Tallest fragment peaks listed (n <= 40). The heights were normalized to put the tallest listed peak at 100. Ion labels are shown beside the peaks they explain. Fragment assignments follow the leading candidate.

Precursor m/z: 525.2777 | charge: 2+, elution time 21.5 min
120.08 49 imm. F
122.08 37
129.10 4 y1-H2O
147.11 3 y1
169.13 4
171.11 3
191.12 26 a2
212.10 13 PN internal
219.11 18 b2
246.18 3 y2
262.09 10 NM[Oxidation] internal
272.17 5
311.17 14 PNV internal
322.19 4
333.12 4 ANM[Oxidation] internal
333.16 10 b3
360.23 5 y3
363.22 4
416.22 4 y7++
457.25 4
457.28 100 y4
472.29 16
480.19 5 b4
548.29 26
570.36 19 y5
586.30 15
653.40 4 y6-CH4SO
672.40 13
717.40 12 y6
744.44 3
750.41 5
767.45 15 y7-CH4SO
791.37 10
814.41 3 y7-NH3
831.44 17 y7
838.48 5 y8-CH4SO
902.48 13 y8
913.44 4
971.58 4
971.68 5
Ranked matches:
  FANM[Oxidation]IPNVK (0.99)
PTMs: oxidation on M4
Chemical formula: C47H76N12O13S
Monoisotopic mass: 1048.5376 Da
Precursor mass error: +3.1 ppm
Residues whose order the peaks leave open: none

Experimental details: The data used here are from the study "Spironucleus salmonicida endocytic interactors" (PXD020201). Biological source: Spironucleus salmonicida. Experimental condition: extract: native anti-HA co-immunoprecipitation eluate. The proteins underwent trypsin digestion. Spectra from Orbitrap Fusion Lumos.